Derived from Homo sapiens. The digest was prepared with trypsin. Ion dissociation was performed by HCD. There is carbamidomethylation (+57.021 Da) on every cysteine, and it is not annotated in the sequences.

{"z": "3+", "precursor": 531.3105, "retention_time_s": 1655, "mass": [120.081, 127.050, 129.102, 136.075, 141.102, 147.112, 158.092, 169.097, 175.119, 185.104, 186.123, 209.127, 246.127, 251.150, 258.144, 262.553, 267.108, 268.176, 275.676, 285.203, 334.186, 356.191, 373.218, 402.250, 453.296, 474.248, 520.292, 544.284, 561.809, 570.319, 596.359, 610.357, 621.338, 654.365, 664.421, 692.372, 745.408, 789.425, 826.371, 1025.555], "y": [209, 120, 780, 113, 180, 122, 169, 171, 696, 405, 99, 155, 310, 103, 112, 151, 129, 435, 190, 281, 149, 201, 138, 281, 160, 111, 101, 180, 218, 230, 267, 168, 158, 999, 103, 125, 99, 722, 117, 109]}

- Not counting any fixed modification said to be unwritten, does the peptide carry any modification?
  None.

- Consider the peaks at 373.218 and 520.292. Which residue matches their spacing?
  Observed 147.074, residue mass 147.068, matched to phenylalanine (F).

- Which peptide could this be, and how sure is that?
  KRPAPPRPATFPTR 99%

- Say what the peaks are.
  {"y12^2+": 654.365, "y7": 789.425, "y1": 175.119, "b2-NH3": 268.176, "b2": 285.203, "b7^2+": 402.250, "y10^2+": 570.319, "y10-NH3^2+": 561.809, "immonium F": 120.081, "y3-NH3": 356.191, "b5^2+": 275.676, "int(PA-CO)": 141.102, "int(PA)": 169.097, "y1-NH3": 158.092, "b11^2+": 610.357, "b4": 453.296, "y5": 621.338, "y3": 373.218, "y6": 692.372, "y9-NH3": 1025.555, "y4": 520.292}

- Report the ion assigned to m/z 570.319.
  Ion: y10^2+. m/z: 570.319. Corresponds to the last 10 residues (PPRPATFPTR), charge 2+.

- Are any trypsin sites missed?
  Number missed: 1, directly after K1.

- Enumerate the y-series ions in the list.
  y1, y3, y4, y5, y6, y7, y10 and y12.